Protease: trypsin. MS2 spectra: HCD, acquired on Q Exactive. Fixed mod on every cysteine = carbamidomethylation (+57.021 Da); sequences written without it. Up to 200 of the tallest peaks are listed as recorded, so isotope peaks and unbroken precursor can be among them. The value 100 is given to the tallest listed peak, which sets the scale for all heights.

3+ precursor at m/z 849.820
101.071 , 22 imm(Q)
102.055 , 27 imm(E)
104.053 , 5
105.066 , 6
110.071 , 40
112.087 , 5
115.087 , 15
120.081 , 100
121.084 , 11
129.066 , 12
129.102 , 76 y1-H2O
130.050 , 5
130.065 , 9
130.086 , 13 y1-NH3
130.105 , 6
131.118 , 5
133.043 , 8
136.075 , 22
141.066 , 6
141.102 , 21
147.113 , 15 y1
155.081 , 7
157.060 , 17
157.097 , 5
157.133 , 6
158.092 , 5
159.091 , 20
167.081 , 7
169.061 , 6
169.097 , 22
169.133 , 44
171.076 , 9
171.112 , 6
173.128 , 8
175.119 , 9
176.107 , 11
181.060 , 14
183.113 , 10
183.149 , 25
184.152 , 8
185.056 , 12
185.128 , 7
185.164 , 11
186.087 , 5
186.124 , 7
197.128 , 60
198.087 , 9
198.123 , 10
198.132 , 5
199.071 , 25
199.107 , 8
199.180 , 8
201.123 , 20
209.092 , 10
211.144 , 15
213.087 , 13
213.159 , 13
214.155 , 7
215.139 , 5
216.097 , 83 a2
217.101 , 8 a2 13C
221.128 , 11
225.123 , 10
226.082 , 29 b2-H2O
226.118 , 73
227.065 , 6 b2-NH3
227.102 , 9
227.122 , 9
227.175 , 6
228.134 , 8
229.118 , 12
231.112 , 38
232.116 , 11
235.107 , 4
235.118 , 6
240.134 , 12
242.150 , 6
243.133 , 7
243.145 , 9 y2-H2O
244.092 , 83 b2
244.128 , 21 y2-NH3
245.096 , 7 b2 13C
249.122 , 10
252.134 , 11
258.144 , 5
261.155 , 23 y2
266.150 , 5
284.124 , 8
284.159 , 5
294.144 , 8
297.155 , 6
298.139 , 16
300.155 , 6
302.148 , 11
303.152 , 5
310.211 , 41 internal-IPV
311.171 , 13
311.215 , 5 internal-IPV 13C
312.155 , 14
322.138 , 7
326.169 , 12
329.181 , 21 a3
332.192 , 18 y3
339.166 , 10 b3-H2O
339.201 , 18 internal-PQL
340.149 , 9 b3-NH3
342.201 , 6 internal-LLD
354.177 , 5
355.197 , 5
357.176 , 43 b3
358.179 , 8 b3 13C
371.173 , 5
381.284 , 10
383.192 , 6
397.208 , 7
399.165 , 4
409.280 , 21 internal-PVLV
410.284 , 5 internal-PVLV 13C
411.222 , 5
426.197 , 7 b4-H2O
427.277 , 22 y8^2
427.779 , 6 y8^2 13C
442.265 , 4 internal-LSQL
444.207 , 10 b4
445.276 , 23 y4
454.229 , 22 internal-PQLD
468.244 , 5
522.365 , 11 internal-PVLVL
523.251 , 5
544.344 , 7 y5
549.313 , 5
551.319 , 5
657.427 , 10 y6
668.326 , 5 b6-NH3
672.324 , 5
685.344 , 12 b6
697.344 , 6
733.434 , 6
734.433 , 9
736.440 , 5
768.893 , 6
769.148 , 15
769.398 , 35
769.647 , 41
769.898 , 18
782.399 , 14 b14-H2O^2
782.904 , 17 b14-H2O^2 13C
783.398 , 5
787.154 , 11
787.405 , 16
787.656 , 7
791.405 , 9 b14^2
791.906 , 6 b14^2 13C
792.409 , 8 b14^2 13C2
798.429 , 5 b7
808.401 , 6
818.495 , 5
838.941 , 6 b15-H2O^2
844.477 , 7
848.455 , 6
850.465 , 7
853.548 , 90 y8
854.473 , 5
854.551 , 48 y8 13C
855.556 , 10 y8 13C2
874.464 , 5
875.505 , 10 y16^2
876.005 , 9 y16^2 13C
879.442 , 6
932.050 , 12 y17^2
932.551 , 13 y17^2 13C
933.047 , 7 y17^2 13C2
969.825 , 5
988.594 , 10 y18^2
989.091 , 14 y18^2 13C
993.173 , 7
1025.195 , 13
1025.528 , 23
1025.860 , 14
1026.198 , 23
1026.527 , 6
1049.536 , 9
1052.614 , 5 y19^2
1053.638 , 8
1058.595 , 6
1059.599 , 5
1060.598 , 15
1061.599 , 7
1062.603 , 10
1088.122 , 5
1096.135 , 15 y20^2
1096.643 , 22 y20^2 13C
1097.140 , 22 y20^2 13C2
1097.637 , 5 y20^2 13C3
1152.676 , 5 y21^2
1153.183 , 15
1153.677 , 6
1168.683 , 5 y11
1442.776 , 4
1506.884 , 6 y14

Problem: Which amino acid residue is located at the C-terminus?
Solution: The residue is lysine (K).

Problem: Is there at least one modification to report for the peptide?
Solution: No, nothing to report.

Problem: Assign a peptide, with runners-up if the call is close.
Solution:
1. NELSQLLDKPQLDSIPVLVLANK, probability 99%